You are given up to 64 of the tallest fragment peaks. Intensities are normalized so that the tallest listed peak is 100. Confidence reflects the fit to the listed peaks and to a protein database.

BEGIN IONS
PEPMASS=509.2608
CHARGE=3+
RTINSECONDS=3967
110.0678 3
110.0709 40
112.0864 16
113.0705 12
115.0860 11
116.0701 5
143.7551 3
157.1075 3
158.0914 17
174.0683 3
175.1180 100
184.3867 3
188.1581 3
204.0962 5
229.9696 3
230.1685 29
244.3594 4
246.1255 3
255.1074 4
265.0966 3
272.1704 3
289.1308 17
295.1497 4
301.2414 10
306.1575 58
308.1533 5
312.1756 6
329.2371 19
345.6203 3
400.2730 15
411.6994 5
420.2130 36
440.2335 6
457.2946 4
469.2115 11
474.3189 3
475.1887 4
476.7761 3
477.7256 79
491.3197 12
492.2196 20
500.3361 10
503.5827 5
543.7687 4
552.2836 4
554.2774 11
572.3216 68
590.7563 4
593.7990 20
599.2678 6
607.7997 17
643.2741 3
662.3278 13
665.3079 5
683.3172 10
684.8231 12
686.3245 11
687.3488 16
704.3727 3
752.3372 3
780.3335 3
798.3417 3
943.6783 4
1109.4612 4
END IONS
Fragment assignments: 110.07 [imm. H], 112.09 [imm. R-NH3], 157.11 [y1-H2O], 158.09 [y1-NH3], 175.12 [y1], 230.17 [whole tag], 295.15 [y2-NH3], 301.24 [a1], 312.18 [y2], 329.24 [b1], 400.27 [b2], 411.70 [y6-NH3 2+], 420.21 [y6 2+], 440.23 [y3], 457.29 [b3], 469.21 [y7-NH3 2+], 477.73 [y7 2+], 503.58 [prec-NH3 3+], 543.77 [b8 2+], 554.28 [y4], 572.32 [b4], 590.76 [y10-NH3 2+], 599.27 [y10 2+], 607.80 [b9 2+], 665.31 [y5-H2O], 683.32 [y5], 687.35 [b5], 1109.46 [y9-NH3]
Peptide matches:
* [+229.1629]-VAGDDRENQHR (99%)
Bonds covered: 10 of 10; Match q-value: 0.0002; From protein: Dynein regulatory complex protein 1 (DRC1, P0DL09); Precursor neutral mass: 1524.761 Da

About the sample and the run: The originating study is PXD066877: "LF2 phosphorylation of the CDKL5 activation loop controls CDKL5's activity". Sample species: Chlamydomonas reinhardtii. Flagella proteins separated by SDS-PAGE, in-gel trypsin digestion, TMT 6-plex labelling, high-pH reversed-phase fractionation (8 fractions) or Fe-NTA phosphopeptide enrichment; nanoLC C18 on Q Exactive Plus or Orbitrap Fusion. Experimental condition: method: TMT 6-plex, Q Exactive Plus. Enzyme: trypsin. Fragmentation mode: HCD.